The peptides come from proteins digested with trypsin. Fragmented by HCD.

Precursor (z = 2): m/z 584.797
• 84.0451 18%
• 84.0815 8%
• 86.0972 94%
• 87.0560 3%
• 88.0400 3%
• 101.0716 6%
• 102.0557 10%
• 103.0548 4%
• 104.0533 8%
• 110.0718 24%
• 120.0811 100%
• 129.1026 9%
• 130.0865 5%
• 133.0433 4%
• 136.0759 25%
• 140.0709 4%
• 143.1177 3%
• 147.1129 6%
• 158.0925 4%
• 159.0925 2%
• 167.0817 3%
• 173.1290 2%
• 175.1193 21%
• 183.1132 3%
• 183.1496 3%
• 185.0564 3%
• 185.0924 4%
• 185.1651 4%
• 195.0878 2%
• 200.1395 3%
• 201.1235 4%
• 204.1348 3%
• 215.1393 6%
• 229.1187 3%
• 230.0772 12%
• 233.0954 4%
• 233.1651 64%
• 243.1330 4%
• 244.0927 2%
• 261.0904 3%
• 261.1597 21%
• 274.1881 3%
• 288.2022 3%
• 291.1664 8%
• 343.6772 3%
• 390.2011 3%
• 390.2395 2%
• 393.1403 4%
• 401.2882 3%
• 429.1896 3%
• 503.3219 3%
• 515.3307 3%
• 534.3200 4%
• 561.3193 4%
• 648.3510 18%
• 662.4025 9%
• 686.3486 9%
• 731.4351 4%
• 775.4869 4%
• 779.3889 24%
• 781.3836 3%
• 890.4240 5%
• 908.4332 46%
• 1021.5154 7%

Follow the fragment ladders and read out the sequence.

The precursor's neutral mass is 1167.579 Da, given m/z 584.797 and charge 2+.

y-ion series, C-terminus onward, starting at 19.018 (water plus a proton):
y1 175.1193: +156.1015 = R
y2 288.2022: +113.0829 = L/I
y3 401.2882: +113.0860 = L/I
y4 561.3193: +160.0311 = C(+57.02)
y5 648.3510: +87.0317 = S
y6 779.3889: +131.0379 = M
y7 908.4332: +129.0443 = E
y8 1021.5154: +113.0822 = L/I
Step from the last y ion to MH+: 147.07 = F

Stepping through the b ions from the N-terminus, beginning from a proton (1.007):
b2 261.1597: +260.1524 = a gap, perhaps F + L/I
b3 390.2011: +129.0414 = E

Result: FLEMSC[+57.0215]LLR, 1167.578 Da (calculated). The masses do not tell L from I, so that choice is not read from the ladders.

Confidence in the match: firm
Interpreted peaks:
- imm(E-H2O), 84.0451
- imm(L/I), 86.0972
- imm(E), 102.0557
- imm(M), 104.0533
- imm(F), 120.0811
- imm(C(cam)), 133.0433
- y1-NH3, 158.0925
- y1, 175.1193
- internal-LE-CO, 215.1393
- internal-EM-CO, 233.0954
- a2, 233.1651
- internal-LE, 243.1330
- internal-EM, 261.0904
- b2, 261.1597
- y2, 288.2022
- b3, 390.2011
- y3, 401.2882
- y4, 561.3193
- y5, 648.3510
- y6, 779.3889
- y7-H2O, 890.4240
- y7, 908.4332
- y8, 1021.5154